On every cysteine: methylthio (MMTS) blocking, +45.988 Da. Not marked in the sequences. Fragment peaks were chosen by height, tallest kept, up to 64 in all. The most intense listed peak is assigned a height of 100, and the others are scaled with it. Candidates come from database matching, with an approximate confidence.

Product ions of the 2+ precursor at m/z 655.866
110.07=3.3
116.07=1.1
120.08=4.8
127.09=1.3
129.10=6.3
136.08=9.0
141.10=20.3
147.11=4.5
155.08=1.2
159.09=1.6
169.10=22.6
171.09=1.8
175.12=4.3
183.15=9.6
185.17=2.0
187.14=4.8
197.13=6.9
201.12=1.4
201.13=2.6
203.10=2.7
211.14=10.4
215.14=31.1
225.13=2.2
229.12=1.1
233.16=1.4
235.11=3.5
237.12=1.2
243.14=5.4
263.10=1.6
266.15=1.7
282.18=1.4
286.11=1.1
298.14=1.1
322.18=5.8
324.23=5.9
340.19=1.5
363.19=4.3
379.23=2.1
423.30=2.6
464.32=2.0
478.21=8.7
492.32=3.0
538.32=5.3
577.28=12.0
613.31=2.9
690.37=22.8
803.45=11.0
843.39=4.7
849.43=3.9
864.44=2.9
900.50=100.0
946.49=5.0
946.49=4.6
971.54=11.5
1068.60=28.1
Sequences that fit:
  ELPAPLLVDTDK - very high, 99%
Mods: none
Chemical formula: C59H99N13O20
Intensity explained: 74%
Bond coverage: 9 of 11
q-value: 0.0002
Precursor neutral mass: 1309.717 Da
Order not fixed by the main ion series: E1-L2, T10-D11
Peak identities: 900.50 y8 | 215.14 a2 | 1068.60 y10 | 690.37 y6 | 169.10 int. PA | 577.28 y5 | 971.54 y9 | 803.45 y7 | 211.14 int. LP | 183.15 int. LP-CO | 478.21 y4 | 324.23 int. PLL | 322.18 b3-H2O | 243.14 b2 | 538.32 int. PLLVD | 147.11 y1 | 363.19 y3 | 492.32 int. PAPLL | 423.30 int. PLLV | 225.13 b2-H2O | 379.23 int. LPAP | 266.15 int. PAP | 340.19 b3 | 282.18 int. LPA

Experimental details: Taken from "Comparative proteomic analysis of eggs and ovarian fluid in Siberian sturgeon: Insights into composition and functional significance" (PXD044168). In terms of species, the sample is from Acipenser baerii. enzyme=trypsin. Data acquired on Orbitrap Exploris 480.